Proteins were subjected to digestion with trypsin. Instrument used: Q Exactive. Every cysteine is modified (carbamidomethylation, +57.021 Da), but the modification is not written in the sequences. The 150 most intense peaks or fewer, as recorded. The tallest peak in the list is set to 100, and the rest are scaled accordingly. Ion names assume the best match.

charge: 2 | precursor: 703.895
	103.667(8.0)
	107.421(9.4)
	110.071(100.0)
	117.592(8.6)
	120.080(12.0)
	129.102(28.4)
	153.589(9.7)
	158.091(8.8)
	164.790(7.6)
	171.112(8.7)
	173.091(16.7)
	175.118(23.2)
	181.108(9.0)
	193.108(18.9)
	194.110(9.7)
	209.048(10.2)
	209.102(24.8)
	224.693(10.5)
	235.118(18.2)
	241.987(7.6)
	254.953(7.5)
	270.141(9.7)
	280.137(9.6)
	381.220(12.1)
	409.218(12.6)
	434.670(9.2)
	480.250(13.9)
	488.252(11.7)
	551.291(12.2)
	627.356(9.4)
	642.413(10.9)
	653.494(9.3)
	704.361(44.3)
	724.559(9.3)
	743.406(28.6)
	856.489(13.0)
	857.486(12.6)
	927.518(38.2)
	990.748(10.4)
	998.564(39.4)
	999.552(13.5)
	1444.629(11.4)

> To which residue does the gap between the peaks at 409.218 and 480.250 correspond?
Gap of 71.032 observed, consistent with residue mass 71.037 for alanine (A).

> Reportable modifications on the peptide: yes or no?
None.

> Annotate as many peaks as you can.
imm(H): 110.07
y1-NH3: 158.09
int AV: 171.11
b2: 173.09
y1: 175.12
int HA-CO: 181.11
int HA: 209.10
int HAA: 280.14
a4: 381.22
b4: 409.22
b5: 480.25
y5: 488.25
b6: 551.29
y8: 743.41
y9: 856.49
y9 M+1: 857.49
y10: 927.52
y11: 998.56

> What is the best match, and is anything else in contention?
TAVHAALAALAQGGR
Match confidence: confident

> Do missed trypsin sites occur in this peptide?
There are none.

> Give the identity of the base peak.
m/z 110.071, ion imm(H), the immonium ion of histidine.

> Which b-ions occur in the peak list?
b2, b4, b5 and b6.